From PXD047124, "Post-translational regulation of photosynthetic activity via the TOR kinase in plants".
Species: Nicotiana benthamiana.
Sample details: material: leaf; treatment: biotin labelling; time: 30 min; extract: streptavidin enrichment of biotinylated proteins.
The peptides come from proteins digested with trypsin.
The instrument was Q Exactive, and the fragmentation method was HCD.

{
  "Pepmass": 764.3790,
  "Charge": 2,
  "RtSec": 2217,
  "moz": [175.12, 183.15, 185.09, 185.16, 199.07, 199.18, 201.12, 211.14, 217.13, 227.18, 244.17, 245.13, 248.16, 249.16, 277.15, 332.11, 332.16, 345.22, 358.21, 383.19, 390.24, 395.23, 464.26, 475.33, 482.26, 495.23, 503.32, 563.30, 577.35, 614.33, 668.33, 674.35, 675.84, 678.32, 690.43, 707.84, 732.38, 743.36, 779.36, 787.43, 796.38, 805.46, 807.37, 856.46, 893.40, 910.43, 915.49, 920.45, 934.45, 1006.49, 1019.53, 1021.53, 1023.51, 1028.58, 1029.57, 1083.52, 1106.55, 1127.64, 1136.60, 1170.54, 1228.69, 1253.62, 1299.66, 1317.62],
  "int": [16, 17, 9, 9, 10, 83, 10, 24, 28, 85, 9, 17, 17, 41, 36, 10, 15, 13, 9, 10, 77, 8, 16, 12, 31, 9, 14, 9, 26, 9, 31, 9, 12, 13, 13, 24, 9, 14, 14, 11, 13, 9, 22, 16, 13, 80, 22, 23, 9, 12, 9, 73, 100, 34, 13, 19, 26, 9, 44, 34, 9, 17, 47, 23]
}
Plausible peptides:
- IPFSYLEDIQM(+15.99)R (secure)
Calculated mass: 1526.7439 Da; Cleavages seen: 9 of 11; Neutral mass: 1526.743 Da; Residues the ladder does not order: I9-M11
Ion assignments: 1170.54 = y9, 1106.55 = y9-CH4SO, 211.14 = b2, 707.84 = y11^2, 920.45 = y7, 1317.62 = y10, 807.37 = y6, 1083.52 = y8, 1253.62 = y10-CH4SO, 183.15 = a2, 856.46 = y7-CH4SO, 175.12 = y1, 743.36 = y6-CH4SO, 678.32 = y5, 675.84 = y11-CH4SO^2, 358.21 = b3, 614.33 = y5-CH4SO, 732.38 = precursor-CH4SO^2, 563.30 = y4
Looks chimeric with: LLYLLNQGESFTK (2+, m/z 763.42): 227.18 = b2, 248.16 = y2, 390.24 = b3, 395.23 = y3, 482.26 = y4, 503.32 = b4, 668.33 = y6, 796.38 = y7, 910.43 = y8, 1023.51 = y9, 1136.60 = y10, 1299.66 = y11